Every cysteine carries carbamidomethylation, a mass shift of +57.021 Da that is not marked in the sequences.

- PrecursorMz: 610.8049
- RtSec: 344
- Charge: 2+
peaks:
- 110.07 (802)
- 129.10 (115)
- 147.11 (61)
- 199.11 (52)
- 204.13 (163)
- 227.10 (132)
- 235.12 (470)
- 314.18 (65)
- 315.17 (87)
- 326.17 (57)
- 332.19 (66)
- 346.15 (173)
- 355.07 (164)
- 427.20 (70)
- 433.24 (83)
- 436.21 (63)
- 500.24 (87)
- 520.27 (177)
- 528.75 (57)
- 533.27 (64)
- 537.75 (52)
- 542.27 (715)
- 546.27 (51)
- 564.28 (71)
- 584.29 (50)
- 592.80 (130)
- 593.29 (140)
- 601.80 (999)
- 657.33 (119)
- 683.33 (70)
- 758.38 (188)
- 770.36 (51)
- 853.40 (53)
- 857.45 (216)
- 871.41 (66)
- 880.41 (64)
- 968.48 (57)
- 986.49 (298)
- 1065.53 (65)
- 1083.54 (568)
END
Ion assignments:
  110.07 imm. H
  129.10 y1-H2O+
  147.11 y1+
  199.11 int(PE-CO)
  204.13 y2+
  227.10 int(PE)
  235.12 b2+
  314.18 y3-H2O+
  315.17 y3-NH3+
  326.17 int(PEV)
  332.19 y3+
  346.15 b3-H2O+
  433.24 y4+
  436.21 b8-H2O++
  500.24 b9-H2O++
  520.27 y5+
  528.75 b10-H2O++
  533.27 y10-H2O++
  537.75 b10++
  542.27 y10++
  546.27 b5-H2O+
  564.28 b5+
  601.80 precursor-H2O++
  657.33 y6+
  683.33 b6-H2O+
  758.38 y7+
  770.36 b7-H2O+
  857.45 y8+
  871.41 b8-H2O+
  968.48 y9-H2O+
  986.49 y9+
  1065.53 y10-H2O+
  1083.54 y10+
Assignment: HPEVTHSTQGK
Reliability: 0.99
Runners-up: nothing close
Modifications: none; Molecular formula: C51H81N17O18; Matched intensity: 90%; Bond coverage: 10 of 10; Protein: GMP synthase [glutamine-hydrolyzing] (GUA1, P38625); Location: 176-186; Precursor neutral mass: 1219.595 Da; Peptide ends: one end was not made by the enzyme; Order not fixed by the main ion series: none

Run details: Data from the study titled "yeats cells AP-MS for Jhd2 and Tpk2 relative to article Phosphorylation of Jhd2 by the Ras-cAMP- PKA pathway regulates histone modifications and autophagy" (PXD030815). In terms of species, the sample is from Saccharomyces cerevisiae. Digestion: trypsin. Run on Q Exactive HF, fragmented with HCD.